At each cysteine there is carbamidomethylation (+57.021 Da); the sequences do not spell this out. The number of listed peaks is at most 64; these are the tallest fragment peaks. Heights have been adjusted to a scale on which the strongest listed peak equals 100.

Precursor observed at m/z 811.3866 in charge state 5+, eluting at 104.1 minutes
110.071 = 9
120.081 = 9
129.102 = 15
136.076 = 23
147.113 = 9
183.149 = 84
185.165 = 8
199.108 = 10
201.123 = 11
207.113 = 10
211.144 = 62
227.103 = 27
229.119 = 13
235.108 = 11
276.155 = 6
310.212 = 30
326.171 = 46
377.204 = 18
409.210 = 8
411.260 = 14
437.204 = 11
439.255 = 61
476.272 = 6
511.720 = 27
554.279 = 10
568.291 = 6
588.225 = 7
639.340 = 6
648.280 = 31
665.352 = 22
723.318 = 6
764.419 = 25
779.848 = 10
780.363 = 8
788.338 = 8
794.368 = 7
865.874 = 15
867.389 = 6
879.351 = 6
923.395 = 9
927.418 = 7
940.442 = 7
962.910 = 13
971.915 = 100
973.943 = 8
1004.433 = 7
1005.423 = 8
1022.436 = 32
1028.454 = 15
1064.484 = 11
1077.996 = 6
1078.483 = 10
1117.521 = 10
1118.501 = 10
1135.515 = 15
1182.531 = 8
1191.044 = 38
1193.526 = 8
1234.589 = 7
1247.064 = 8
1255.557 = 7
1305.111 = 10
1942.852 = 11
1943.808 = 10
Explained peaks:
m/z 147.113: y1
m/z 276.155: y2
m/z 377.204: y3
m/z 476.272: y4
m/z 639.340: y5
m/z 927.418: y7
m/z 1064.484: y8
m/z 1193.526: y9
m/z 779.848: y12^2
m/z 865.874: y14^2
m/z 923.395: y15^2
m/z 1942.852: y16
m/z 971.915: y16^2
m/z 648.280: y16^3
m/z 1028.454: y17^2
m/z 1077.996: y18^2
m/z 1191.044: y20^2
m/z 794.368: y20^3
m/z 1255.557: y21^2
m/z 1305.111: y22^2
m/z 940.442: y24^3
m/z 235.108: b2
m/z 723.318: b6
m/z 1022.436: b9
m/z 1135.515: b10
m/z 1234.589: b11
m/z 129.102: y1-H2O
m/z 962.910: y16-H2O^2
m/z 1182.531: y20-NH3^2
m/z 1247.064: y21-NH3^2
m/z 1004.433: b9-H2O
m/z 1005.423: b9-NH3
m/z 1117.521: b10-H2O
m/z 1118.501: b10-NH3
m/z 207.113: a2
m/z 183.149: int. PI-CO
m/z 199.108: int. EP-CO
m/z 201.123: int. SI
m/z 211.144: int. PI
m/z 227.103: int. EP
m/z 229.119: int. VE
m/z 310.212: int. LVP
m/z 326.171: int. VEP
m/z 439.255: int. PIVE
m/z 665.352: int. PIVEPE
m/z 110.071: H immonium
m/z 136.076: Y immonium
Plausible peptides: {"YASICQQNGLVPIVEPEVIPDGDHDLEHCQYVTEK": "very strong"}
PTMs: only the fixed ones
Molecular formula: C176H270N46O60S2
Calculated mass: 4051.8932 Da
Intensity explained: 83%
Bond coverage: 22 of 34
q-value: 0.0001
From protein: Fructose-bisphosphate aldolase B (ALDOB, P05062)
Neutral mass: 4051.897 Da

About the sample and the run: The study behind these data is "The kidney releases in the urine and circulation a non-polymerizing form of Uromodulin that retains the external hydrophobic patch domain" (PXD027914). Species sampled: Homo sapiens. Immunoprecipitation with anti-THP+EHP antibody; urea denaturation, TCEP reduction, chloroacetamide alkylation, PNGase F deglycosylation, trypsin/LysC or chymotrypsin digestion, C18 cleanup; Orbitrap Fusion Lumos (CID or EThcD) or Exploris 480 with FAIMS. Recorded for this sample: material: urine; method: Orbitrap Exploris 480, FAIMS 3 compensation voltages, 180 min gradient. Protein cleavage by trypsin. The experiment used HCD for fragmentation.